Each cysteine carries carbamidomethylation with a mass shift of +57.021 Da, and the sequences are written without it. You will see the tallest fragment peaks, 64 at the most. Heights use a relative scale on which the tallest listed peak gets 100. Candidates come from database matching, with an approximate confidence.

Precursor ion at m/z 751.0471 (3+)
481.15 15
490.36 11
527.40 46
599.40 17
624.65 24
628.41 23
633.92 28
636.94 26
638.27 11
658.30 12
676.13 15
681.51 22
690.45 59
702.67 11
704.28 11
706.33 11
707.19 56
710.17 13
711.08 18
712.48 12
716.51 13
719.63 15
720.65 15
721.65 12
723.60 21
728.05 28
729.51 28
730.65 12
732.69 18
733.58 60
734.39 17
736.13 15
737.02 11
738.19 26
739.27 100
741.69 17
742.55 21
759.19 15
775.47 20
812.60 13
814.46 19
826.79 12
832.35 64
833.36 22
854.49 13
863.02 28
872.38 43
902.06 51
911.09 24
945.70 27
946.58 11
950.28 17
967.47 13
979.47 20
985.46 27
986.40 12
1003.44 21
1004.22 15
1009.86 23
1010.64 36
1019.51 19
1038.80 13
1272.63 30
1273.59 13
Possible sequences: {"LTESPACLITDAFGM(ox)TPALAR": "99%"}
PTMs: oxidation on M15
Monoisotopic mass: 2250.1024 Da
Mass error: +7.6 ppm
Share of listed intensity explained: 43%
Backbone bonds with an ion: 9 of 20
Source protein: Chaperone protein HtpG (htpG, P9WMJ7)
Location: 547-567
Taxon: Mycobacterium tuberculosis
Precursor neutral mass: 2250.119 Da
Residues whose order the peaks leave open: L1-S4, P5-L8, T10-A12, P17-L19, A20-R21
Ion assignments: [(490.36, "y9^2"), (527.40, "y5"), (628.41, "y6"), (633.92, "y12^2"), (636.94, "b12^2"), (690.45, "y13^2"), (739.27, "b14^2"), (775.47, "y7"), (812.60, "b15^2"), (814.46, "y8-H2O"), (832.35, "y8"), (833.36, "y8+i"), (872.38, "b8"), (911.09, "y17^2"), (967.47, "b9-H2O"), (979.47, "y9"), (985.46, "b9"), (986.40, "b9+i"), (1003.44, "b19^2"), (1272.63, "b12"), (1273.59, "b12+i")]

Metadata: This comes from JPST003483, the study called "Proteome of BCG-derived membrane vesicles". The material is from Mycobacterium tuberculosis variant bovis BCG. Experimental condition: strain: BCG; material: membrane vesicles; extract: SDS-PAGE in-gel tryptic digest. Proteins were digested with trypsin. The instrument used was LTQ Orbitrap Velos Pro. The fragment scans are low resolution (about ±0.5 m/z).